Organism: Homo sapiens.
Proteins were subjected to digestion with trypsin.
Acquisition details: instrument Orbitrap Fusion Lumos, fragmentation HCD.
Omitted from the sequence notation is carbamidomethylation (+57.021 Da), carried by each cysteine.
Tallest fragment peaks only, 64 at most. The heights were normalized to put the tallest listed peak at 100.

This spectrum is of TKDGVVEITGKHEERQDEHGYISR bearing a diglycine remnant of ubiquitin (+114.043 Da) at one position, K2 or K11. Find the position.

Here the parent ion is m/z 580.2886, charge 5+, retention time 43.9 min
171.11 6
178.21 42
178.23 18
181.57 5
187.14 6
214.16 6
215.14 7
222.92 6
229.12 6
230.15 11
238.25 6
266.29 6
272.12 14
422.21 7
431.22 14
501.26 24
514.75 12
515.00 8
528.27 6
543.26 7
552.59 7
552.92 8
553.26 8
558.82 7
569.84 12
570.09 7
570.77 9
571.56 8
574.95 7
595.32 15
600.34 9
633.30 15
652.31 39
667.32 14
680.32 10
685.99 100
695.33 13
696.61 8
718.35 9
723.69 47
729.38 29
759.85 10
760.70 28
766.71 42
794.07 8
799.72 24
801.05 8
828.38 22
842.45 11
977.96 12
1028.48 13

Looking at y16(3+) at 685.99, y17(3+) at 723.69 and y18(3+) at 766.71, the match is with K11, not with K2. With the modification at K11, the peptide reads TKDGVVEITGK(+114.04)HEERQDEHGYISR.

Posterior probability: 0.99
Ions assigned: {"y5": 595.32, "y7(2+)": 431.22, "y11(2+)": 695.33, "y12(2+)": 759.85, "y13(2+)": 828.38, "y13(3+)": 552.59, "y14(3+)": 633.30, "y15(2+)": 977.96, "y15(3+)": 652.31, "y16(2+)": 1028.48, "y16(3+)": 685.99, "y17(3+)": 723.69, "y18(3+)": 766.71, "y19(3+)": 799.72, "b2": 230.15, "b5": 501.26, "b6": 600.34, "b7": 729.38, "b8": 842.45, "y7-H2O(2+)": 422.21, "int(IT-CO)": 187.14, "int(IT)": 215.14, "int(VE)": 229.12, "int(DGV)": 272.12}